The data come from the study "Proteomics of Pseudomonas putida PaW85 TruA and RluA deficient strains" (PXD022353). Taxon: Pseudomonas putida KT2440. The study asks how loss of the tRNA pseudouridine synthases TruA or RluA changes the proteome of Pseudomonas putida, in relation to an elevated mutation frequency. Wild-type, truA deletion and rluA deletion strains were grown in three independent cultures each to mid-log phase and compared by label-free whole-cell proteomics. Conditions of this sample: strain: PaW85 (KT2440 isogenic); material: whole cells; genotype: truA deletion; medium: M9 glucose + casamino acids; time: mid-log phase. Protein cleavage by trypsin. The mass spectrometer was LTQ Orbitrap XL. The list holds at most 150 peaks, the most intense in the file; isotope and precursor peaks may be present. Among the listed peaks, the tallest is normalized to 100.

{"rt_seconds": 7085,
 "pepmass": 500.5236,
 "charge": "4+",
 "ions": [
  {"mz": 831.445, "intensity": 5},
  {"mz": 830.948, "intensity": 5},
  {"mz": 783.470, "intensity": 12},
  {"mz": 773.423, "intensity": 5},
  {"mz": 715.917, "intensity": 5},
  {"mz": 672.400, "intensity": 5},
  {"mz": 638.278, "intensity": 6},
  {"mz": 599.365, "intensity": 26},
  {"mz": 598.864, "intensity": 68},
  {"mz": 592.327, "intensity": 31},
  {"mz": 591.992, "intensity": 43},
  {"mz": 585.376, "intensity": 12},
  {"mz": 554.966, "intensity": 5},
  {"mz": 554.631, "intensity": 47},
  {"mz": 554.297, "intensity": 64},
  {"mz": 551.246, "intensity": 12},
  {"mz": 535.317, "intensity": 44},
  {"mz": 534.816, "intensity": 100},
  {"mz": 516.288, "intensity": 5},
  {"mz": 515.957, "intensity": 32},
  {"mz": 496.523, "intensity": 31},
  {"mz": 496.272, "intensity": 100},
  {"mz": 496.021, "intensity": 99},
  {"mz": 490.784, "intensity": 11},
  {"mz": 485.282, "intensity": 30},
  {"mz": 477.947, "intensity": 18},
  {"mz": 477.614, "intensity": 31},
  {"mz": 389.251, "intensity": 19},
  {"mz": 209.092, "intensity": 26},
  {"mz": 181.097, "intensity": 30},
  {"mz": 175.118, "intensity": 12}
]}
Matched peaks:
| m/z | ion |
|---|---|
| 175.118 | y1 |
| 209.092 | b2-NH3 |
| 389.251 | y3 |
| 477.614 | y12 3+ |
| 477.947 | y12 3+ M+1 |
| 485.282 | y8 2+ |
| 496.021 | precursor-H2O 4+ |
| 496.272 | precursor-NH3 4+ |
| 496.523 | precursor-NH3 4+ M+1 |
| 515.957 | y13 3+ |
| 516.288 | y13 3+ M+1 |
| 534.816 | y9 2+ |
| 535.317 | y9 2+ M+1 |
| 551.246 | b5-H2O |
| 554.297 | y14 3+ |
| 554.631 | y14 3+ M+1 |
| 554.966 | y14 3+ M+2 |
| 585.376 | y5 |
| 591.992 | y15 3+ |
| 592.327 | y15 3+ M+1 |
| 598.864 | y10 2+ |
| 599.365 | y10 2+ M+1 |
| 638.278 | b6-H2O |
| 672.400 | y11 2+ |
| 715.917 | y12 2+ |
| 773.423 | y13 2+ |
| 830.948 | y14 2+ |
| 831.445 | y14 2+ M+1 |
Assignment: QPLDDSFKVNRNPVTLR 99%
Modifications: none
Intensity explained: 94%
Bonds covered: 11 of 16
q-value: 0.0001
Protein: Transcriptional regulator, GntR family (PP_3649, Q88GR9)
Residues whose order the peaks leave open: Q1-P2, N10-N12, P13-V14, T15-L16